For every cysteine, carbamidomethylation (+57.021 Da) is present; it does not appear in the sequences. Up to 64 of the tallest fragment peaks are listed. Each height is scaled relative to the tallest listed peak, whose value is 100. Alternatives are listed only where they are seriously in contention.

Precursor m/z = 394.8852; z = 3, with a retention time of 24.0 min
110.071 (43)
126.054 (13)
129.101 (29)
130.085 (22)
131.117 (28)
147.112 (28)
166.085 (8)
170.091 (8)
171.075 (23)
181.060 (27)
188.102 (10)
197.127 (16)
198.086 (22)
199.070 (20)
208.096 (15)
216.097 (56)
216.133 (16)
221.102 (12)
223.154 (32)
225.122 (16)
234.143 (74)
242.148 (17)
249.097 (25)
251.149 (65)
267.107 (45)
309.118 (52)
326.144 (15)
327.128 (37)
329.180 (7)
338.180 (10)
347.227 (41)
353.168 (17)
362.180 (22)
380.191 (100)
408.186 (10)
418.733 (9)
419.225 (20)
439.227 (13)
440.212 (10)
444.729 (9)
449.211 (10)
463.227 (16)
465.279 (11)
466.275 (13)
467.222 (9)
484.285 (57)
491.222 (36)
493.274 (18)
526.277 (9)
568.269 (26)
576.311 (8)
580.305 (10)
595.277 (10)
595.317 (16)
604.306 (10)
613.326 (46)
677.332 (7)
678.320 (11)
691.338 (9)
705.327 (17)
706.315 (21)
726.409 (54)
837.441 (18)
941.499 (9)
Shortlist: {"IQSQLEHLSK": "99%"}
Formula: C51H87N15O17
Explained intensity: 49%
Backbone bonds with an ion: 8 of 9
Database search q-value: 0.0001
Peaks accounted for:
mz,ion
110.071,imm(H)
129.101,y1-18
130.085,y1-17
147.112,y1
216.133,y2-18
225.122,b2-17
234.143,y2
242.148,b2
329.180,b3
338.180,internal-HLS
347.227,y3
362.180,internal-LEH-18
380.191,internal-LEH
418.733,y7-18^2
419.225,y7-17^2
439.227,b4-18
440.212,b4-17
466.275,y4-18
467.222,internal-EHLS
484.285,y4
493.274,internal-LEHL
526.277,y9-18^2
595.317,y5-18
613.326,y5
726.409,y6
837.441,y7-17
941.499,y8

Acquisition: The peptides result from digestion with trypsin. MS instrument: Orbitrap Fusion Lumos | fragmentation: HCD.